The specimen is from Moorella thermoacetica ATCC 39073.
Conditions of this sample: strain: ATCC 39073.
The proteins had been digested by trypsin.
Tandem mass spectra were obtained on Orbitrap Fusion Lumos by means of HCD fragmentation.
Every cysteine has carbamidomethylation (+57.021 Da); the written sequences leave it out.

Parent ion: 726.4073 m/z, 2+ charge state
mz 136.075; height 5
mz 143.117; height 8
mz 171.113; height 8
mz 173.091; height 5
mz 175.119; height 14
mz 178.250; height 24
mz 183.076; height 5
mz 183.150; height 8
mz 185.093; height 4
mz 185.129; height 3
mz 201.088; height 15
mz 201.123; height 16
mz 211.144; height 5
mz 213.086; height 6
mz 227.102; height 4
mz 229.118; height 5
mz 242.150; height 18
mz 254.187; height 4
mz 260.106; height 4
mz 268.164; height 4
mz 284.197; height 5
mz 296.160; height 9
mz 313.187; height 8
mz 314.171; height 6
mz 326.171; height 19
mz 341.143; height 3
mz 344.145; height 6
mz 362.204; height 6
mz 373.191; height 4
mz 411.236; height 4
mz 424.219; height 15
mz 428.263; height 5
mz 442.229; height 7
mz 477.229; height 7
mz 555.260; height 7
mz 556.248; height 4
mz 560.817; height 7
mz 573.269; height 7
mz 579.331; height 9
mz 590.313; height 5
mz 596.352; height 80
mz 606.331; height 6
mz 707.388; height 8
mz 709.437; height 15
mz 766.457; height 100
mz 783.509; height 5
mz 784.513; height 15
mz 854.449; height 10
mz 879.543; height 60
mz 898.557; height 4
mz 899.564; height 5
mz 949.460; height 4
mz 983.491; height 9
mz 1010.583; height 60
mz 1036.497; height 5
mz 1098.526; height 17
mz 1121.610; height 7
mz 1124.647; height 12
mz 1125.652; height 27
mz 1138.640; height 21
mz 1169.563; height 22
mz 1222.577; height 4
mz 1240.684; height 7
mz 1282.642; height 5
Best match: EALQMLGLPAGPVR
Probability correct: 99%
Not ruled out: none found
Molecular formula: C64H110N18O18S | Precursor mass error: +2.4 ppm | Backbone bonds with an ion: 9 of 13 | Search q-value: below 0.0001 | Residues the ladder does not order: E1-A2, P9-A10, G11-V13
Interpreted peaks:
175.119 → y1
428.263 → y4
596.352 → y6
709.437 → y7
766.457 → y8
879.543 → y9
1010.583 → y10
1138.640 → y11
201.088 → b2
314.171 → b3
442.229 → b4
573.269 → b5
411.236 → y4-NH3
579.331 → y6-NH3
1121.610 → y11-NH3
183.076 → b2-H2O
296.160 → b3-H2O
424.219 → b4-H2O
555.260 → b5-H2O
556.248 → b5-NH3
173.091 → a2
183.150 → internal LP-CO
185.129 → internal AL
211.144 → internal LP
242.150 → internal LQ
260.106 → internal QM
268.164 → internal GLP
313.187 → internal ALQ
373.191 → internal LQM
Another precursor seems to contribute: AVIADEFTFANVR, charge 2, m/z 726.88; its peaks: b2 171.113, b3 284.197, y6 707.388, y7 854.449, y8 983.491, y9 1098.526, y10 1169.563, y11 1282.642